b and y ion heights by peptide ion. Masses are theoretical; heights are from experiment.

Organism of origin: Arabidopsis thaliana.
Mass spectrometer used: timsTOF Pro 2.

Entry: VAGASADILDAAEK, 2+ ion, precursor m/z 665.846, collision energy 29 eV
386.203	48	b5
533.257	75	y5
572.267	49	b7
646.341	37	y6
685.352	37	b8
759.425	56	y7
874.452	38	y8
913.463	65	b10
945.489	63	y9
1032.521	100	y10
1103.558	20	y11
1160.579	50	y12
1231.616	17	y13

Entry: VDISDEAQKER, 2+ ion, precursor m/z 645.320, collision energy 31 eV
328.187	100	b3
530.246	22	b5
560.315	65	y4
631.352	55	y5
760.395	40	y6
875.422	50	y7
962.454	21	y8
1075.538	38	y9
1190.565	64	y10

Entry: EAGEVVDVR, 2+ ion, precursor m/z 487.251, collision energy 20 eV
274.187	55	y2
387.151	44	b4
389.214	100	y3
486.219	31	b5
488.283	52	y4
585.288	27	b6
587.351	52	y5
700.315	28	b7
716.394	45	y6
773.415	92	y7
844.452	18	y8

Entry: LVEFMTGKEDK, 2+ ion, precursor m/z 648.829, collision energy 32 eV
262.140	30	y2
489.271	58	b4
576.299	27	y5
620.311	53	b5
677.346	30	y6
808.387	62	y7
955.455	56	y8
1084.498	100	y9